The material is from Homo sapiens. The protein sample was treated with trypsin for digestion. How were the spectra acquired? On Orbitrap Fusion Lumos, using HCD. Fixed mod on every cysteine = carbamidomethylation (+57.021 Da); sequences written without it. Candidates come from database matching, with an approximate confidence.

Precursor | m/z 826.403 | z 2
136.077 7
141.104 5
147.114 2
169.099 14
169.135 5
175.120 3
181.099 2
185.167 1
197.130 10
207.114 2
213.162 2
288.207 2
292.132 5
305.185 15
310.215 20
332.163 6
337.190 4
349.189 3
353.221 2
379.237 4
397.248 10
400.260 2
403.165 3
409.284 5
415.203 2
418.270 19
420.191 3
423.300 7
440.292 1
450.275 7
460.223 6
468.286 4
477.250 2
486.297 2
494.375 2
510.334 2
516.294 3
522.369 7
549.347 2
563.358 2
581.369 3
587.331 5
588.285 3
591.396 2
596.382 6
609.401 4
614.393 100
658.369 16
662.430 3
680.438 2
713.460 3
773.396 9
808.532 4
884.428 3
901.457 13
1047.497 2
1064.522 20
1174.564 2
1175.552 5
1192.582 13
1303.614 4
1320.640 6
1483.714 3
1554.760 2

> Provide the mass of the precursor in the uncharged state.
From (m/z − 1.00728) × 2 we get 1650.791 Da.

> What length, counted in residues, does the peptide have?
Length: 14 residues.

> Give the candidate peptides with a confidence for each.
PAYQQYQDAANNLR, 0.99

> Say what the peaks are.
immonium Y (136.077) | a2 (141.104) | b2 (169.099) | y1 (175.120) | y2 (288.207) | b3 (332.163) | internal YQQ (420.191) | b4 (460.223) | y4 (516.294) | y5 (587.331) | b5 (588.285) | y6 (658.369) | y7 (773.396) | y8-17 (884.428) | y8 (901.457) | y9-17 (1047.497) | y9 (1064.522) | y10-18 (1174.564) | y10-17 (1175.552) | y10 (1192.582) | y11-17 (1303.614) | y11 (1320.640) | y12 (1483.714)

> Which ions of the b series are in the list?
b2, b3, b4 and b5.

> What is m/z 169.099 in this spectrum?
That's b2 at m/z 169.099, in other words the first 2 residues (PA), charge 1+.

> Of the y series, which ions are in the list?
y1, y2, y4, y5, y6, y7, y8, y9, y10, y11 and y12.

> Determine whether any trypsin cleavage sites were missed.
Count: 0.